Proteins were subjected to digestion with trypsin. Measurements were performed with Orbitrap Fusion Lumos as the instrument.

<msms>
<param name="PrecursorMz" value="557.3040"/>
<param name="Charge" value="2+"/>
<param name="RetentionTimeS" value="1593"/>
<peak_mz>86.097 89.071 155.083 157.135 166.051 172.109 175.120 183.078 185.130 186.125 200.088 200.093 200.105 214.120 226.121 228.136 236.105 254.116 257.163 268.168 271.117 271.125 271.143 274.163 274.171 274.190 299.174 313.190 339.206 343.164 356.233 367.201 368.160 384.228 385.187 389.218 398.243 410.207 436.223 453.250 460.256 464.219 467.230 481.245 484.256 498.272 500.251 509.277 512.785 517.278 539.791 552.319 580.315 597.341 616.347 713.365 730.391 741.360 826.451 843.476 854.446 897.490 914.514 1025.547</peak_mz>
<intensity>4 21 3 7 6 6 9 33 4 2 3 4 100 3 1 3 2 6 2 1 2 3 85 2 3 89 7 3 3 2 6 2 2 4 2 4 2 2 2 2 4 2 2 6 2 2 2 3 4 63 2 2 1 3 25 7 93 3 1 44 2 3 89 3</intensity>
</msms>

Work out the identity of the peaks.
175.120  y1
274.190  y2
389.218  y3
460.256  y4
517.278  y5
616.347  y6
730.391  y7
843.476  y8
914.514  y9
200.105  b2
271.143  b3
384.228  b4
498.272  b5
597.341  b6
257.163  y2-NH3
500.251  y5-NH3
713.365  y7-NH3
826.451  y8-NH3
897.490  y9-NH3
1025.547  y10-NH3
512.785  y10-H2O^2+
183.078  b2-NH3
254.116  b3-NH3
367.201  b4-NH3
481.245  b5-NH3
580.315  b6-NH3
172.109  a2
356.233  a4
157.135  AI-CO internal
185.130  AI internal
186.125  NV-CO internal
214.120  NV internal
228.136  IN internal
299.174  AIN internal
313.190  QAI internal
343.164  VGAD internal
398.243  AINV internal
86.097  immonium L/I

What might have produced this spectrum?
AQAINVGADVR
Est. probability: 99%